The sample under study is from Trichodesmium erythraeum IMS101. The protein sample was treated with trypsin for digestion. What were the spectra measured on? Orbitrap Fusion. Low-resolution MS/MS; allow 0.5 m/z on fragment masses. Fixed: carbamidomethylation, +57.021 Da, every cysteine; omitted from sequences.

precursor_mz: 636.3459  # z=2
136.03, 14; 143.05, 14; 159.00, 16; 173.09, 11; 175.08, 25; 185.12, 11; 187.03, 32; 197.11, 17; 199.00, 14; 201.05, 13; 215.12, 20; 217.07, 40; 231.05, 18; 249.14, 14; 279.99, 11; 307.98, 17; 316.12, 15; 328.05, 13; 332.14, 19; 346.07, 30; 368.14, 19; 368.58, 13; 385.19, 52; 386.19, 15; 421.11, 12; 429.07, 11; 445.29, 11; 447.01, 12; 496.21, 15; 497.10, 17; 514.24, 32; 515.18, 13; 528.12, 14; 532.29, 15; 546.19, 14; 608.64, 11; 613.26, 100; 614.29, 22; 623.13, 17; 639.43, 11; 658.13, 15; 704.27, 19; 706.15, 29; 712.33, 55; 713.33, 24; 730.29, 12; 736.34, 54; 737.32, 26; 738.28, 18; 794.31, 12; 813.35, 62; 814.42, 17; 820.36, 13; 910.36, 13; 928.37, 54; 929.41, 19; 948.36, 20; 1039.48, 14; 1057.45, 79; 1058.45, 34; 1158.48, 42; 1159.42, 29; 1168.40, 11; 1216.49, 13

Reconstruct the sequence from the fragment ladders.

Precursor m/z 636.3459, charge 2+, neutral mass 1270.677 Da.

y ladder, starting at 19.018 for water plus a proton, read from the C-terminus:
y1 175.08: +156.06 = R
y3 385.19: +210.11 = a gap that fits L/I + P (order open)
y4 514.24: +129.05 = E
y5 613.26: +99.02 = V
y6 712.33: +99.07 = V
y7 813.35: +101.02 = T
y8 928.37: +115.02 = D
y9 1057.45: +129.08 = E
y10 1158.48: +101.03 = T
Beyond the last y ion, up to the whole peptide (MH+): 113.20 = L/I

These singly charged ions give only part of the sequence: LTEDTVVE[210.11]R. L stands for leucine or isoleucine, which have the same mass.

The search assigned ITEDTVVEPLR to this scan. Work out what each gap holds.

- PL: calculated 210.137, observed 210.11
Whole peptide: calculated 1270.677 Da, measured 1270.677.

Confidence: high, 99%
Ions assigned:
613.26: y5
1057.45: y9
813.35: y7
712.33: y6
928.37: y8
385.19: y3
1158.48: y10
1058.45: y9 isotope
187.03: a2
514.24: y4
1159.42: y10 isotope
175.08: y1
713.33: y6 isotope
614.29: y5 isotope
215.12: b2
929.41: y8 isotope
368.14: y3-NH3
814.42: y7 isotope
197.11: b2-H2O
496.21: y4-H2O
386.19: y3 isotope
316.12: a3
1039.48: y9-H2O
515.18: y4 isotope
910.36: y8-H2O
730.29: a7